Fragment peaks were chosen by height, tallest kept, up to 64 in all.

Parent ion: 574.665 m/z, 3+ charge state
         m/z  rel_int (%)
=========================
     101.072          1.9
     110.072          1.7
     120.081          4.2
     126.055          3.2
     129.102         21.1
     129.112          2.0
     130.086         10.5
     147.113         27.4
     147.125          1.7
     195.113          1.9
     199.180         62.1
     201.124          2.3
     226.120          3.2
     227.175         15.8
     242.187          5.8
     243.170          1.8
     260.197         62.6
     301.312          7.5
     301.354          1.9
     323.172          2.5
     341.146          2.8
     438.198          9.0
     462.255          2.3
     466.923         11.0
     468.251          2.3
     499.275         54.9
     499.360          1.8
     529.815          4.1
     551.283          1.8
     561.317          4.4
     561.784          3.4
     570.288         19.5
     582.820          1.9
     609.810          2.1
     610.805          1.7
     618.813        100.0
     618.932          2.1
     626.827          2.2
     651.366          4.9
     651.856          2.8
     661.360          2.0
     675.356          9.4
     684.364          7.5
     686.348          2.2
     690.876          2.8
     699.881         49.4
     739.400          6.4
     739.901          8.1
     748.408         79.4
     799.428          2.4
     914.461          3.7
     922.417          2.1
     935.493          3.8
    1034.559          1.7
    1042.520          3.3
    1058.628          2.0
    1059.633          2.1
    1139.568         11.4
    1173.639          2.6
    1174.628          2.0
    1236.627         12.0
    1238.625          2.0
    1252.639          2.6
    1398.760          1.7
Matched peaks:
  101.072 Q immonium
  129.102 y1-H2O
  129.112 R immonium
  130.086 y1-NH3
  147.113 y1
  195.113 PP internal
  199.180 a2
  226.120 PQ internal
  227.175 b2
  242.187 y2-H2O
  243.170 y2-NH3
  260.197 y2
  323.172 PPQ internal
  341.146 PQD internal
  438.198 PPQD internal
  462.255 y4
  466.923 y12+++
  499.275 y13+++
  529.815 y9++
  551.283 PPQDI internal
  561.317 y5
  690.876 y12-H2O++
  699.881 y12++
  739.400 y13-H2O++
  739.901 y13-NH3++
  748.408 y13++
  1058.628 y9
  1059.633 y9 isotope
  1173.639 y10
  1398.760 y12
Suggested sequence: LIPPQDILRDVSDLK - 99%
Modifications: none
Molecular formula: C77H132N20O24
Calculated monoisotopic mass: 1720.9723 Da
Backbone bonds with an ion: 8 of 14
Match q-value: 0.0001
Source protein: Exocyst complex component 4 (Exoc4, O35382)
Order not fixed by the main ion series: P4-Q5, I7-D10, S12-D13

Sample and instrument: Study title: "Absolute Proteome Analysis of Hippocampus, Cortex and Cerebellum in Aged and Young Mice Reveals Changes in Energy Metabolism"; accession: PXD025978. The sample is from Mus musculus. Sample conditions: strain: C57BL/10J; extract: SDS lysate, MED FASP LysC and trypsin digest. The proteins were cleaved with trypsin. Instrument: Q Exactive HF (fragmentation by HCD).